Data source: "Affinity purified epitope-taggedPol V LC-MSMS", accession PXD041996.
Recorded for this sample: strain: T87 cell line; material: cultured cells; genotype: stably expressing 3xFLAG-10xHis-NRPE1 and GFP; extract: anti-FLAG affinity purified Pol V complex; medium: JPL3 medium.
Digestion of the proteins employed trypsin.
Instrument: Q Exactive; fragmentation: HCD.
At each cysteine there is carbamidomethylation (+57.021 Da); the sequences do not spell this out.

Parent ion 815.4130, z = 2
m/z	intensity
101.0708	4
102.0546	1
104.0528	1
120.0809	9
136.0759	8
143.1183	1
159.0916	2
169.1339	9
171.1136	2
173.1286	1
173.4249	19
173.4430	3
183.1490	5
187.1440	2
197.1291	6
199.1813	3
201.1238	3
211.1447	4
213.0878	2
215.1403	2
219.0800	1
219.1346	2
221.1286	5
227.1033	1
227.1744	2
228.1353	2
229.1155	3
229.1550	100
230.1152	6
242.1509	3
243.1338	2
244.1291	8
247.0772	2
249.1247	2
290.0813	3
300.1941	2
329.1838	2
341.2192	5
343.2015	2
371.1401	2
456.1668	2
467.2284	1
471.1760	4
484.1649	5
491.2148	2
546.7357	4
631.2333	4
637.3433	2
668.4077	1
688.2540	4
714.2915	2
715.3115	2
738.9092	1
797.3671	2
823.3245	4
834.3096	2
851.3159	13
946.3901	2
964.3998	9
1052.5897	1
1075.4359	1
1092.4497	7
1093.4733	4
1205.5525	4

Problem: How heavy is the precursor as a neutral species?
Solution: The neutral mass is 1628.811 Da, from (m/z − 1.00728) × 2.

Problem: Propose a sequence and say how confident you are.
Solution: CEGHFGYIQLPVPI
Assignment confidence: high

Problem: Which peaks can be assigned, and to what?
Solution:
101.0708	Q immonium
102.0546	E immonium
120.0809	F immonium
136.0759	Y immonium
169.1339	int PV-28
197.1291	int PV
211.1447	y2-18
229.1550	y2
242.1509	int IQ
290.0813	b2
456.1668	a4
484.1649	b4
546.7357	b9^2
631.2333	b5
688.2540	b6
823.3245	a7
851.3159	b7
946.3901	b8-18
964.3998	b8
1075.4359	b9-17
1092.4497	b9
1205.5525	b10

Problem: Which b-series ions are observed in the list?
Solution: b2, b4, b5, b6, b7, b8, b9 and b10.

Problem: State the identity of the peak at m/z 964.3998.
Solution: m/z 964.3998 is due to b8, that is, the first 8 residues (CEGHFGYI), charge 1+.

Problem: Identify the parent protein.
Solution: DNA-directed RNA polymerase V subunit 1 (NRPE1, Q5D869), residues 68 to 81; it is shared, with other genes numbering 5.

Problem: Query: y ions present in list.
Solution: y2.